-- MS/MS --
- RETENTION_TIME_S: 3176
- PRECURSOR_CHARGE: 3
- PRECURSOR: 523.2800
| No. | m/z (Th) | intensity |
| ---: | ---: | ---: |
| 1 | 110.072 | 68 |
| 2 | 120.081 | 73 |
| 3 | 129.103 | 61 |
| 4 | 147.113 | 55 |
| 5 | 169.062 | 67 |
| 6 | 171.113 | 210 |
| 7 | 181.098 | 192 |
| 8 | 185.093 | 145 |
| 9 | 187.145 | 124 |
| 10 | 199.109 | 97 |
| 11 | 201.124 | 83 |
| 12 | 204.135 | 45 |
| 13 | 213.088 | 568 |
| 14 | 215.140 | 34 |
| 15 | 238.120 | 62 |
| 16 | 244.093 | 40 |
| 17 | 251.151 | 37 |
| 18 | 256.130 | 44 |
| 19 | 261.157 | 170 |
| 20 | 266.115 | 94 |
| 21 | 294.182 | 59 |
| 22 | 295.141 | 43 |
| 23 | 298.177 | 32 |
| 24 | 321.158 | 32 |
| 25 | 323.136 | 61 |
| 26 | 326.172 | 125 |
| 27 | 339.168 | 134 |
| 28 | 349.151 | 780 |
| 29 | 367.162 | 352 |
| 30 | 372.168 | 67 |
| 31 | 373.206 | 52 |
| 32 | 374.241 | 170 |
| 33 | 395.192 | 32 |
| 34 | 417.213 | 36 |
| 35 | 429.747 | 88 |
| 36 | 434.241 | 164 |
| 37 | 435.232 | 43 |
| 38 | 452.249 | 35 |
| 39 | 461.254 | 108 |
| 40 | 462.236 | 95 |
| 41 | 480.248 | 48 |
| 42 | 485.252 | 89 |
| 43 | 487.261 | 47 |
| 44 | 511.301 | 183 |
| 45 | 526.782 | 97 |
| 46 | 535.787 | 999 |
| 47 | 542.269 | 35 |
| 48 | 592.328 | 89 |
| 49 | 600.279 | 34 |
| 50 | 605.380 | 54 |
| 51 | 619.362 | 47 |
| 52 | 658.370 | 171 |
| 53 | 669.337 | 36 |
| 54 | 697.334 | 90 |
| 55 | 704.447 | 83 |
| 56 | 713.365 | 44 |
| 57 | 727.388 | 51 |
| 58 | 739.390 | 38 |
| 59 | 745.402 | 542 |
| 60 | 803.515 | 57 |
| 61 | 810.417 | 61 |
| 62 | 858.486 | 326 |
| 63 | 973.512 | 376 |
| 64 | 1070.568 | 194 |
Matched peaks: 110.072: H immonium; 120.081: F immonium; 129.103: y_1-H2O; 147.113: y_1; 169.062: b_2-H2O; 171.113: int. LG; 181.098: int. PT-H2O; 185.093: int. PD-CO; 187.145: int. TL-CO; 199.109: int. PT; 201.124: int. IS; 204.135: y_2; 213.088: int. PD; 215.140: int. TL; 251.151: int. HL; 256.130: a_3; 261.157: y_3; 266.115: b_3-H2O; 326.172: int. LPD; 367.162: b_4-H2O; 372.168: int. SFH; 373.206: y_7^2; 374.241: y_4; 429.747: y_8^2; 461.254: y_13^3; 480.248: b_5-H2O; 485.252: int. ISFH; 487.261: y_9^2; 511.301: y_5; 526.782: y_10-H2O^2; 535.787: y_10^2; 592.328: y_11^2; 658.370: y_6; 697.334: int. PDISFH; 727.388: y_7-H2O; 745.402: y_7; 858.486: y_8; 973.512: y_9; 1070.568: y_10
Best hit: EGPTLPDISFHLGGK (99%)
Mods: none
Elemental formula: C71H110N18O22
Precursor mass error: +8.9 ppm
Share of listed intensity explained: 75%
Bonds covered: 12 of 14
Protein match: Renin (REN, P00797)
Location: 327-341
Organism: Homo sapiens
Order not shown by the fragments: E1-G2, P3-T4

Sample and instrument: The material is from Homo sapiens. The experiment used HCD for fragmentation.